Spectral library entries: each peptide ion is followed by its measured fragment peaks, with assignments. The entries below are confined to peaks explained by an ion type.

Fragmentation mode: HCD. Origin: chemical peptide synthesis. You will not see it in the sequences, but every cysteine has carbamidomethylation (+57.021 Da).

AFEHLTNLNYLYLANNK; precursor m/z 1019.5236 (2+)
110.072	3	H immonium
129.103	3	y1-H2O
219.113	2	b2
251.151	2	internal-HL
261.156	10	y2
267.110	3	internal-EH
358.171	4	y3-NH3
375.199	23	y3
429.208	3	y4-NH3
446.236	34	y4
457.220	6	a4
485.215	26	b4
542.295	2	y5-NH3
559.321	27	y5
570.303	10	a5
598.299	50	b5
658.833	2	b11^2
681.339	3	b6-H2O
699.347	17	b6
705.362	2	y6-NH3
722.384	23	y6
740.369	3	b12^2
795.383	2	b7-H2O
813.387	8	b7
832.429	2	b14^2
835.467	10	y7
837.445	2	y14-NH3^2
845.951	31	y14^2
901.472	3	y15-H2O^2
901.967	5	y15-NH3^2
910.471	13	y15^2
926.474	17	b8
946.466	5	b16^2
984.012	3	y16^2
998.529	10	y8
1010.520	31	prec-H2O^2
1011.016	100	prec-NH3^2
1040.516	8	b9
1112.576	14	y9
1203.582	8	b10
1225.655	7	y10
1316.669	12	b11
1339.699	10	y11
1440.751	25	y12
1479.729	10	b12
1553.837	8	y13
1592.823	9	b13
1663.849	6	b14
1664.861	7	b14 iso1
Certainty: firm, 99%

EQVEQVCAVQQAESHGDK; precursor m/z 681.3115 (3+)
101.071	7	Q immonium
102.055	7	a1
110.071	7	H immonium
133.043	17	C(cam) immonium
147.113	7	y1
200.139	12	internal-QV-CO
201.123	8	internal-VE-CO
204.080	10	internal-CA-CO
228.134	10	internal-QV
229.117	18	internal-VE
232.074	19	internal-CA
240.097	100	b2-H2O
258.108	52	b2
260.106	10	internal-VC
319.160	23	y3
331.143	26	internal-VCA
339.165	42	b3-H2O
357.176	34	b3
438.207	5	y4-H2O
456.218	24	y4
468.207	13	b4-H2O
491.224	6	y9-H2O^2
491.715	7	y9-NH3^2
543.251	34	y5
614.273	5	b5
654.285	7	y6-H2O
665.296	7	y12^2
672.294	18	y6
695.334	6	b6-H2O
743.330	34	y7
770.343	7	y14-NH3^2
854.359	23	y8-NH3
871.388	19	y8
981.435	12	y9-H2O
982.424	33	y9-NH3
999.447	24	y9
1098.516	17	y10
1169.549	16	y11
1329.585	15	y12
Certainty: firm, 99%

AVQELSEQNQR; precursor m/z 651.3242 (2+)
101.071	14	Q immonium
143.118	36	a2
171.112	19	b2
175.118	9	y1
201.122	1	internal-LS
217.080	2	internal-SE
228.133	5	internal-VQ
230.113	6	internal-QE-CO
240.098	7	internal-QE-H2O
258.108	26	internal-QE
286.149	3	y2-NH3
299.171	23	b3
303.177	6	y2
345.138	1	internal-SEQ
353.181	3	internal-QEL-H2O
357.173	3	internal-VQE
371.192	8	internal-QEL
381.180	2	y6^2
417.220	14	y3
428.213	21	b4
437.723	2	y7^2
513.302	3	a5
528.254	5	y4-NH3
541.296	2	b5
545.278	23	y4
557.266	48	y9-H2O^2
566.272	2	y9^2
656.306	2	y5-H2O
657.295	3	y5-NH3
674.320	29	y5
743.341	5	y6-H2O
744.326	7	y6-NH3
761.351	100	y6
856.423	2	y7-H2O
857.413	4	y7-NH3
874.436	60	y7
985.461	7	y8-H2O
986.452	4	y8-NH3
1003.477	56	y8
1113.522	4	y9-H2O
1114.508	13	y9-NH3
1131.537	26	y9
Certainty: firm, 99%